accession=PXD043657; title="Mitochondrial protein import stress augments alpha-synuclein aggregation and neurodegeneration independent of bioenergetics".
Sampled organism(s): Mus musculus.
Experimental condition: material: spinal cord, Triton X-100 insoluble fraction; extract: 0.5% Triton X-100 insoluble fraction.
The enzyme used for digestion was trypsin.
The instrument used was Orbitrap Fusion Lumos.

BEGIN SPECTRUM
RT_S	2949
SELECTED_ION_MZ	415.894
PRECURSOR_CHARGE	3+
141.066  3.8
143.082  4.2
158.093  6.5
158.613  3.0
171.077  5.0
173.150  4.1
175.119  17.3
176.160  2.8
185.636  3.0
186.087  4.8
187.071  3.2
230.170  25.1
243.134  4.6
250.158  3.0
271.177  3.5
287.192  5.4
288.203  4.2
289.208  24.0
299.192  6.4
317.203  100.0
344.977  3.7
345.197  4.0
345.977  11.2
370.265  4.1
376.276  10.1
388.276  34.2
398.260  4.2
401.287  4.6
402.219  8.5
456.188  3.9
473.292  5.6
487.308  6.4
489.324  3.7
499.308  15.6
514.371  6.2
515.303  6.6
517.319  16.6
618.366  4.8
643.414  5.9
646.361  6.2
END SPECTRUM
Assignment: (tmt)-DGLAEEVQR (confidence 0.90)
Elemental formula: C49[13C]4H89N14[15N]O19 | Theoretical neutral mass: 1244.6564 Da | Matched intensity: 44% | Backbone bonds with an ion: 4 of 8 | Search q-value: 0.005 | Protein match: Alpha-internexin (Ina, P46660) | Measured neutral mass: 1244.660 Da | Residues the ladder does not order: A4-Q8
Peak identities:
ion	m/z
y1	175.119
b1	345.197
b2	402.219
b3	515.303
y1-NH3	158.093
a1	317.203
a3	487.308
whole tag	230.170